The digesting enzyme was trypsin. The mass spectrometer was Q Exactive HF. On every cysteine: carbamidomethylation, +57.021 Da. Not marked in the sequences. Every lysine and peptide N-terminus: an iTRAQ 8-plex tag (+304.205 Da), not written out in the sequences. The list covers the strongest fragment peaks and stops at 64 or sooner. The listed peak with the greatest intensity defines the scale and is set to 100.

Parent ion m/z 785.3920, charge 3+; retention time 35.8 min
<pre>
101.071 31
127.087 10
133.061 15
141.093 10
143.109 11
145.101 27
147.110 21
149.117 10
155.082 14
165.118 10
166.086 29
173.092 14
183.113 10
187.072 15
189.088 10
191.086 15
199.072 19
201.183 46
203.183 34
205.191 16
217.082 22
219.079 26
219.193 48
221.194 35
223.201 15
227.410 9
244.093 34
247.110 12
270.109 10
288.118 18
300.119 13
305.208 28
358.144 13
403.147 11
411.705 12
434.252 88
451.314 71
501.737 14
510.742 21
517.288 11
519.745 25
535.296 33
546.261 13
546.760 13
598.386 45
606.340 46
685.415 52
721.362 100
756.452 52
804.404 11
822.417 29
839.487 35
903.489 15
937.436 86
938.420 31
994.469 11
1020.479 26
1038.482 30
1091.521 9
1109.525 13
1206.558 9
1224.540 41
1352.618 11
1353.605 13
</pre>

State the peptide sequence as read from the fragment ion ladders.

The precursor's neutral mass is 2353.154 Da, given m/z 785.3920 and charge 3+.

With water plus a proton (19.018) as the starting point, the y ladder from the C-terminus reads:
y1 451.314: +432.296 = K(+304.21)
y2 598.386: +147.072 = F
y3 685.415: +87.029 = S
y4 756.452: +71.037 = A
y5 903.489: +147.037 = M(+15.99)
Gap between the last y ion and the whole peptide (MH+): 1450.67 = a stretch that the mass alone does not identify

We read the b series from the N-terminus, starting from a proton (1.007):
b1 434.252: +433.245 = E with the terminal +304.21
b2 535.296: +101.044 = T
b3 606.340: +71.044 = A
b4 721.362: +115.022 = D
b5 822.417: +101.055 = T
b6 937.436: +115.019 = D
b7 1038.482: +101.046 = T
b8 1109.525: +71.043 = A
b9 1224.540: +115.015 = D
b10 1352.618: +128.078 = Q

The complement of y 903.489 lies 99.06 from b 1352.618: V

The match is the peptide ETADTDTADQVM[Oxidation]ASFK. Its calculated mass is 2353.157 Da.

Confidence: near certain, 99%
Fragment assignments:
imm. Q 101.071
internal TA-H2O 155.082
internal TA 173.092
internal AD 187.072
internal DT-CO 189.088
internal DT-H2O 199.072
internal DT 217.082
internal M[Oxidation]A 219.079
internal DQ 244.093
internal VM[Oxidation] 247.110
internal TAD-H2O 270.109
internal TAD 288.118
cleaved tag 305.208
internal ADTD 403.147
b1 434.252
y1 451.314
b2-H2O 517.288
b2 535.296
y2 598.386
b3 606.340
y3 685.415
b4 721.362
y4 756.452
b5-H2O 804.404
b5 822.417
y5-CH4SO 839.487
y5 903.489
b6 937.436
b7-H2O 1020.479
b7 1038.482
b8-H2O 1091.521
b8 1109.525
b9-H2O 1206.558
b9 1224.540
b10 1352.618